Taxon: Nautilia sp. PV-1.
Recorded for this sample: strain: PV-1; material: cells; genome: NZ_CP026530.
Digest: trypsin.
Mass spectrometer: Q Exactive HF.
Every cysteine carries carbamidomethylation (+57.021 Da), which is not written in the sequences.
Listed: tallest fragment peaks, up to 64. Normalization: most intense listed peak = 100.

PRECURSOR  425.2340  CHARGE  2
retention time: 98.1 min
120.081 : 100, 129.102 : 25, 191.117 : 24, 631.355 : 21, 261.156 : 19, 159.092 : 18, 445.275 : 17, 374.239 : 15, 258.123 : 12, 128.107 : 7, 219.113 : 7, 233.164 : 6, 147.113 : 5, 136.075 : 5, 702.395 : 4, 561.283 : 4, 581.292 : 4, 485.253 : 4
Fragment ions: 120.081: imm. F, 129.102: y1-18, 147.113: y1, 159.092: imm. W, 191.117: a2, 219.113: b2, 258.123: AW internal, 261.156: y2, 374.239: y3, 445.275: y4, 485.253: WALN internal, 631.355: y5, 702.395: y6
Sequence: FAWALNK [very high]
Modified residues: none
Calculated monoisotopic mass: 848.4545 Da
Precursor mass error: -1.2 ppm
Bond coverage: 6 of 6
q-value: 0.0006
Residues whose order the peaks leave open: none